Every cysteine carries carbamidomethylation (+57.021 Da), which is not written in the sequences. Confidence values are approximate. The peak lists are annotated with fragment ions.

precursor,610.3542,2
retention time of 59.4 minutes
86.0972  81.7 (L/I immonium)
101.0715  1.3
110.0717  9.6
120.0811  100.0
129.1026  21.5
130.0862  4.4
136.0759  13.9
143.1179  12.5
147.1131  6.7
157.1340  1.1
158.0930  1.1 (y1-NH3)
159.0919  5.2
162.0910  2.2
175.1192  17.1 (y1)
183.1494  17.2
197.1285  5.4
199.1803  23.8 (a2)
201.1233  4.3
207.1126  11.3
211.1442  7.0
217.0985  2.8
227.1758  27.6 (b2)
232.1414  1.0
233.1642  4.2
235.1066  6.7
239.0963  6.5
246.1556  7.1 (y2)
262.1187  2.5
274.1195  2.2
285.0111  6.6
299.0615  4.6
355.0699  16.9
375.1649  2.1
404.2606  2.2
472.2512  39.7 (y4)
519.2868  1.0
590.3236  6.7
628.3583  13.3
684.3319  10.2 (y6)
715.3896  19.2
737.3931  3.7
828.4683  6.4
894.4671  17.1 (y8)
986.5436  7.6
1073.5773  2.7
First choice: ILVPLPDPEAR
Confidence in the match: 99%
Error: -2.8 ppm
Explained intensity: 40%
Bond coverage: 6 of 10
Source protein: AT2G34560 protein (CCP1, B9DGC0)
Probably co-isolated: FSGTISPLWGR [z=2] - y2 232.1414, b2 235.1066, y5 628.3583, y6 715.3896, y7 828.4683, y9 986.5436, y10 1073.5773

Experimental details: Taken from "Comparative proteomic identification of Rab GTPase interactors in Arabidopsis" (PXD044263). The origin of the sample is Arabidopsis thaliana. Recorded for this sample: strain: Col-0; material: roots; treatment: naphthyl acetic acid; dose: 5 µM; time: 3 days after treatment (17 days growth); medium: 0.3x Murashige and Skoog, 1% sucrose, liquid; extract: anti-GFP co-immunoprecipitation of crosslinked microsomes. Proteolysis was carried out with trypsin. Instrument for these spectra: Q Exactive.